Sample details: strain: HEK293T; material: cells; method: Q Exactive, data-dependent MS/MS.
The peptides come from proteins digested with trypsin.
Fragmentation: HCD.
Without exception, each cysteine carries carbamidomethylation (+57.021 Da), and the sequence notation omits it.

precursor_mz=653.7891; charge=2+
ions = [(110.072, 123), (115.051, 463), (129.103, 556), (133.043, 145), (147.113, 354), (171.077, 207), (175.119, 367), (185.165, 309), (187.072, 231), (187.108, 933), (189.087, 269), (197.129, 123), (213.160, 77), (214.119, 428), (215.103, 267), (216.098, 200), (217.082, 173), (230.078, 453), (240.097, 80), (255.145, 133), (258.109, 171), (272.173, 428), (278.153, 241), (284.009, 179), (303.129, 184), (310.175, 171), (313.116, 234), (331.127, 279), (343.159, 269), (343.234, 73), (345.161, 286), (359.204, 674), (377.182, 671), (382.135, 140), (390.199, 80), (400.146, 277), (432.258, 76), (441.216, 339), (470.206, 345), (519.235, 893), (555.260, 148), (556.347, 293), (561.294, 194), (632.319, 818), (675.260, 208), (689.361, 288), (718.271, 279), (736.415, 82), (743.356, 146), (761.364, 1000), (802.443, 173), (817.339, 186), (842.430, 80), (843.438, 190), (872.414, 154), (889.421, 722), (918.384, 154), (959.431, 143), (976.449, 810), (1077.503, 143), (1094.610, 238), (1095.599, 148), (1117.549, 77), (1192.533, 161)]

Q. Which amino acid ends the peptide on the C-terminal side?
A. Arginine, i.e. R.

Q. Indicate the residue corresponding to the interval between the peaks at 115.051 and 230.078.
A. Observed 115.027, residue mass 115.027, matched to aspartate (D).

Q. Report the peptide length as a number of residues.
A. It contains 11 residues.

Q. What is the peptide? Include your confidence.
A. (carb)-ADTSQEICSPR
Posterior probability: 0.99
Competing matches: none

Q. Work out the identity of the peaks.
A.
- 115.051: b1
- 133.043: Imm-C(cam)
- 171.077: int(TS-H2O)
- 175.119: y1
- 189.087: int(TS)
- 216.098: int(SQ)
- 217.082: int(DT)
- 230.078: b2
- 240.097: int(QE-H2O)
- 255.145: y2-NH3
- 258.109: int(QE)
- 272.173: y2
- 303.129: a3
- 313.116: b3-H2O
- 331.127: b3
- 359.204: y3
- 400.146: b4-H2O
- 519.235: y4
- 632.319: y5
- 675.260: b6
- 743.356: y6-H2O
- 761.364: y6
- 889.421: y7
- 959.431: y8-NH3
- 976.449: y8
- 1077.503: y9
- 1192.533: y10

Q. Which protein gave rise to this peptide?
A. Nuclear pore complex protein Nup98-Nup96 (NUP98, P52948), residues 1020 to 1030.

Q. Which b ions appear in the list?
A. b1, b2, b3 and b6.

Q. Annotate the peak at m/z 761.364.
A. The peak at m/z 761.364 is the ion y6, which here means the last 6 residues (EICSPR), charge 1+.